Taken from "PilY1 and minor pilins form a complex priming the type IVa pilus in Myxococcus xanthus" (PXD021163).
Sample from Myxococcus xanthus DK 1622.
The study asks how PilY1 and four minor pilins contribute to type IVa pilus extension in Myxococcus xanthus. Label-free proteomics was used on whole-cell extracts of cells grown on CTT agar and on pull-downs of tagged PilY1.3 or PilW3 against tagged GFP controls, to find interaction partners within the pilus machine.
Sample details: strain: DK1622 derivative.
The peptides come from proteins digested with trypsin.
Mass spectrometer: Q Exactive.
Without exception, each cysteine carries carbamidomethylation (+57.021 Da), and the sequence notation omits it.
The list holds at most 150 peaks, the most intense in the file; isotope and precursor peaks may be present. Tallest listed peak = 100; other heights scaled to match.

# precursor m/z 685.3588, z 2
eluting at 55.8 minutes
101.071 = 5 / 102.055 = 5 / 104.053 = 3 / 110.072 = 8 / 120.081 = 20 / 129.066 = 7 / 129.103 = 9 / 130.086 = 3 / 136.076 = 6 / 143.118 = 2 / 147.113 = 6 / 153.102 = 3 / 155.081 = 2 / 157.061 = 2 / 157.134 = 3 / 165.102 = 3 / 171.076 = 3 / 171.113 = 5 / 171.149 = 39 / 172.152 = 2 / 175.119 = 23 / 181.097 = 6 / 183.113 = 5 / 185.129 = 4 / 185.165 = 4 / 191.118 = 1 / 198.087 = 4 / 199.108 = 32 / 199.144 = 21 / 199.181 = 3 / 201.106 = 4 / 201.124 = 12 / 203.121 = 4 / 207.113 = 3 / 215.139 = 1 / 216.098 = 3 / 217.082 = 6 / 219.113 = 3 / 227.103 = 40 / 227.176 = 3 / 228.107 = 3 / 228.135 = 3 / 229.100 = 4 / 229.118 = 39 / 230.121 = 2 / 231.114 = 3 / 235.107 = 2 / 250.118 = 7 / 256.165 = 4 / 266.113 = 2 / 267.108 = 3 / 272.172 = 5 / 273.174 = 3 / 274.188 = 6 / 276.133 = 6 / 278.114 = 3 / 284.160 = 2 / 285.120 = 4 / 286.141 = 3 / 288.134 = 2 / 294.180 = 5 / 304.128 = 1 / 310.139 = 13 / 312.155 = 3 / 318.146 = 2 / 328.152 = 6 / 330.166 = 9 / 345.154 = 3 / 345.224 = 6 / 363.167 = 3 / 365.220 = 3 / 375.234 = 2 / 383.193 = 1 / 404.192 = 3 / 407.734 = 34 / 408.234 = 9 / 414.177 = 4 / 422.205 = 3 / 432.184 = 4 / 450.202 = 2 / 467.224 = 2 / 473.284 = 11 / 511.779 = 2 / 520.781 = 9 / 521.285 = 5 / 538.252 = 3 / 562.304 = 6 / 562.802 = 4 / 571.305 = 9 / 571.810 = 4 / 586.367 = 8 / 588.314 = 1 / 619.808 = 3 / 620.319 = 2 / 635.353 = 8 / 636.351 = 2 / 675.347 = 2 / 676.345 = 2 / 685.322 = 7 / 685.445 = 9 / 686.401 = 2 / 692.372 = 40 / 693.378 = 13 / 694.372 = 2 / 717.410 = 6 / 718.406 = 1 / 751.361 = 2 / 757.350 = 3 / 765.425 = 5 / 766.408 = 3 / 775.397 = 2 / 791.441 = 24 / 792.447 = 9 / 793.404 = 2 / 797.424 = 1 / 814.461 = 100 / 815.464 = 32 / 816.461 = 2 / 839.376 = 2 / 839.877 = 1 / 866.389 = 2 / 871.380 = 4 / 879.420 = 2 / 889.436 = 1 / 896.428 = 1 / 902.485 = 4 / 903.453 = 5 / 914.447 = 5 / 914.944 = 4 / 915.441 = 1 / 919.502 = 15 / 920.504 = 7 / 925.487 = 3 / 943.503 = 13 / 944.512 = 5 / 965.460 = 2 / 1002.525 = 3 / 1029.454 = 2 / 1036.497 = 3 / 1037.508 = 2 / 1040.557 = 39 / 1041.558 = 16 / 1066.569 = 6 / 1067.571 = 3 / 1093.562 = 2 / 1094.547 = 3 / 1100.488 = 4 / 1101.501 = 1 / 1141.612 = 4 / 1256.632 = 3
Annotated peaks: 175.119 -> y1, 274.188 -> y2, 345.224 -> y3, 473.284 -> y4, 586.367 -> y5, 717.410 -> y6, 814.461 -> y7, 407.734 -> y7++, 943.503 -> y8, 1040.557 -> y9, 520.781 -> y9++, 1141.612 -> y10, 571.305 -> y10++, 1256.632 -> y11, 229.118 -> b2, 330.166 -> b3, 925.487 -> y8-H2O, 511.779 -> y9-H2O++, 562.304 -> y10-H2O++, 619.808 -> y11-H2O++, 312.155 -> b3-H2O, 538.252 -> b5-H2O, 879.420 -> b8-H2O, 201.124 -> a2, 143.118 -> int(AV-CO), 171.113 -> int(AV), 181.097 -> int(TP-H2O), 199.108 -> int(TP), 201.106 -> int(PM-CO), 217.082 -> int(DT), 227.103 -> int(PE), 229.100 -> int(PM), 310.139 -> int(TPE-H2O), 328.152 -> int(TPE), 101.071 -> imm. Q, 102.055 -> imm. E, 104.053 -> imm. M, 228.107 -> int(PE) isotope, 230.121 -> b2 isotope, 408.234 -> y7++ isotope, 521.285 -> y9++ isotope, 562.802 -> y10-H2O++ isotope, 571.810 -> y10++ isotope, 815.464 -> y7 isotope, 816.461 -> y7 2nd isotope, 944.512 -> y8 isotope, 1041.558 -> y9 isotope
Leading candidate: LDTPEPMIQAVR - 99%
PTMs: none
Molecular formula: C59H100N16O19S
Monoisotopic mass: 1368.7071 Da
Precursor error: -3.0 ppm
Cleavages seen: 11 of 11
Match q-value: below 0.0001
Species: Myxococcus xanthus
Neutral mass: 1368.703 Da
Residues the ladder does not order: none